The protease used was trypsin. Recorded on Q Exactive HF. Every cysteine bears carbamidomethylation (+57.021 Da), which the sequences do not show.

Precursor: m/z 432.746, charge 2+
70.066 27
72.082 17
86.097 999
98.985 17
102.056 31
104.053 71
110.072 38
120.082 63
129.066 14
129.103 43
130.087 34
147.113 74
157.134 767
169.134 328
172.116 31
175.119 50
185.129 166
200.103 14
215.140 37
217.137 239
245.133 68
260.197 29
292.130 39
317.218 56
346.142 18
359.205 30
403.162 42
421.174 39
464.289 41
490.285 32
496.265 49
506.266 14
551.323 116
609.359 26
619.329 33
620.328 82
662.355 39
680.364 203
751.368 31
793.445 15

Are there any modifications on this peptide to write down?
No modification to report.

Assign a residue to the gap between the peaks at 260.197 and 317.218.
The distance between the peaks is 57.021, which fits the residue mass of glycine (G), 57.021.

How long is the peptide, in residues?
8 residues.

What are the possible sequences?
{"ALESFGIK": 0.99}

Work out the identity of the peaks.
86.097 is L/I immonium; 102.056 is E immonium; 120.082 is F immonium; 129.103 is y1-H2O; 130.087 is y1-NH3; 147.113 is y1; 157.134 is a2; 185.129 is b2; 260.197 is y2; 292.130 is internal SFG; 317.218 is y3; 421.174 is internal ESFG; 464.289 is y4; 551.323 is y5; 662.355 is y6-H2O; 680.364 is y6; 793.445 is y7

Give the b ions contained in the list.
b2.

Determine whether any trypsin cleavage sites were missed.
Missed sites: 0.